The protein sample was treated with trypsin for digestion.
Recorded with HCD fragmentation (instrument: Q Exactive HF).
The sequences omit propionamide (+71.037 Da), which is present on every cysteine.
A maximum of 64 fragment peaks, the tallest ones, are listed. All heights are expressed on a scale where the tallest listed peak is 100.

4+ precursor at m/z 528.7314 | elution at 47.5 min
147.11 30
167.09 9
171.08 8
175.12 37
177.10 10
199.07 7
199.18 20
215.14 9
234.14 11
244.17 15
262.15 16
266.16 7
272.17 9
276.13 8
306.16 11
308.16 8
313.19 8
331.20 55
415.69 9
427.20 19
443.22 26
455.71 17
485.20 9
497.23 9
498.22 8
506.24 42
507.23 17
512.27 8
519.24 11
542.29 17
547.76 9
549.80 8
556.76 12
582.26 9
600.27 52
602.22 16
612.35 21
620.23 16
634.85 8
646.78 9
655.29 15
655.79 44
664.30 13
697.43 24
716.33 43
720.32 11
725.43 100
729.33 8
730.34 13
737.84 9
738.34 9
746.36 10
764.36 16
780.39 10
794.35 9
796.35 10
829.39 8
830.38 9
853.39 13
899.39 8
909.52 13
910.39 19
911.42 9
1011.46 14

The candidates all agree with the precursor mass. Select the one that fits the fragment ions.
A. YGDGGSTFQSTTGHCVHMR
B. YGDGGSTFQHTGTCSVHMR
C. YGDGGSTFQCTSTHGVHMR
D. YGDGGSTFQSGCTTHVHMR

It's A: YGDGGSTFQSTTGHCVHMR.

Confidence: 99%
Peak assignments: 175.12 y1 | 306.16 y2 | 427.20 y6(2+) | 443.22 y3 | 455.71 y7(2+) | 497.23 y8-H2O(2+) | 506.24 y8(2+) | 542.29 y4 | 556.76 y9(2+) | 600.27 y10(2+) | 620.23 b7-H2O | 655.29 y11-H2O(2+) | 655.79 y11-NH3(2+) | 664.30 y11(2+) | 716.33 y5 | 737.84 y12(2+) | 738.34 y12(2+) isotope | 853.39 y6 | 1011.46 y8